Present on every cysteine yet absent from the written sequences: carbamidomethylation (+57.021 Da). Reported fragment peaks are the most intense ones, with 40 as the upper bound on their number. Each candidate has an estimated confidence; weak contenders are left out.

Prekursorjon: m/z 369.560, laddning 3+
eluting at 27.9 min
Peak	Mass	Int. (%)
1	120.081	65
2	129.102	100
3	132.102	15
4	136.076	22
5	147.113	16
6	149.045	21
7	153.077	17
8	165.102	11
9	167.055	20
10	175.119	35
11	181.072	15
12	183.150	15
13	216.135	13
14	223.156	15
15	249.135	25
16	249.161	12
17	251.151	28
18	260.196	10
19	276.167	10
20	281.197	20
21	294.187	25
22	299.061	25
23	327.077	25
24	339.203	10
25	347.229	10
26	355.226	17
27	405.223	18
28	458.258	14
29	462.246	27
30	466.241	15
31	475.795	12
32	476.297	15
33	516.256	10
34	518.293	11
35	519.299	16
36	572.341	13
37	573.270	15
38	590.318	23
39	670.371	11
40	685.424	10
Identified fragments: y1 = 132.102, a2 = 223.156, b2 = 251.151, y2 = 260.196, y3 = 347.229, b3-NH3 = 405.223, y4-NH3 = 458.258, y8-H2O 2+ = 476.297, b4 = 519.299, y6 = 685.424
Best match: HLK[Carbamyl]PLQSKL 0.45; else [Carbamyl]-HLKPLQSKL 0.40
Neutral mass: 1105.658 Da

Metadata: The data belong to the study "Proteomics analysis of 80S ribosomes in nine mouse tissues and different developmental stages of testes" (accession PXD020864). Sample species: Mus musculus. Recorded for this sample: material: kidney; time: adult; extract: 80S ribosome (monosome) proteins. The digest was prepared with trypsin. Fragmentation was carried out by HCD, with Orbitrap Fusion Lumos as the instrument.